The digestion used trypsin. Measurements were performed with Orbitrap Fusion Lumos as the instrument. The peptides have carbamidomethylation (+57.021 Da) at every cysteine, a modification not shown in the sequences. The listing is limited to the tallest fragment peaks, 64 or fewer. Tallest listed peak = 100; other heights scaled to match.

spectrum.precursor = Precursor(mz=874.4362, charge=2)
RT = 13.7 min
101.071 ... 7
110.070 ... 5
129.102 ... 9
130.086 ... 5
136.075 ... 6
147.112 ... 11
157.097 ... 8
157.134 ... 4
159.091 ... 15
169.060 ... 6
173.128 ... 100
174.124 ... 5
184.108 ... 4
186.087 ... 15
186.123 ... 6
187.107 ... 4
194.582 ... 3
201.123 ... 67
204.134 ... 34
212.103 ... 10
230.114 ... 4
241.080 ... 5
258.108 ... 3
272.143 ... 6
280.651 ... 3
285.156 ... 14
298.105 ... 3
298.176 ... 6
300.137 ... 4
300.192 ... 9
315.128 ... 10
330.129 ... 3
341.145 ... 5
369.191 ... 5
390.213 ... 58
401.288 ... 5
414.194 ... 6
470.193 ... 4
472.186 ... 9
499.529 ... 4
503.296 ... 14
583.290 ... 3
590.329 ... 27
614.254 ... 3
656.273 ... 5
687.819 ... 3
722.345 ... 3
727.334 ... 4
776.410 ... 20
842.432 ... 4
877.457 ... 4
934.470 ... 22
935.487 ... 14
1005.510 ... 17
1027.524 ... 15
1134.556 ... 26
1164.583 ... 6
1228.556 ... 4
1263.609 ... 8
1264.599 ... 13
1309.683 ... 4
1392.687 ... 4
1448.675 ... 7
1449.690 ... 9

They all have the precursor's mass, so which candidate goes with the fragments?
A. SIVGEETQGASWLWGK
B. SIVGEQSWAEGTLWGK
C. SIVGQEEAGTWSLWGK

C.

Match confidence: 99%
Ion assignments: immonium Q 101.07 | y1-18 129.10 | y1-17 130.09 | y1 147.11 | internal-VG 157.10 | immonium W 159.09 | a2 173.13 | internal-GQ 186.09 | y2-18 186.12 | y2-17 187.11 | b2 201.12 | y2 204.13 | internal-AGT-18 212.10 | internal-AGT 230.11 | internal-QE 258.11 | internal-VGQ 285.16 | b3 300.19 | internal-GQE 315.13 | internal-EEA 330.13 | y3 390.21 | internal-VGQE 414.19 | y4 503.30 | y5 590.33 | y12-17^2+ 687.82 | y6 776.41 | y7 877.46 | y8 934.47 | y9 1005.51 | y10 1134.56 | b12-17 1228.56 | y11 1263.61 | y13 1448.68 | y13 iso1 1449.69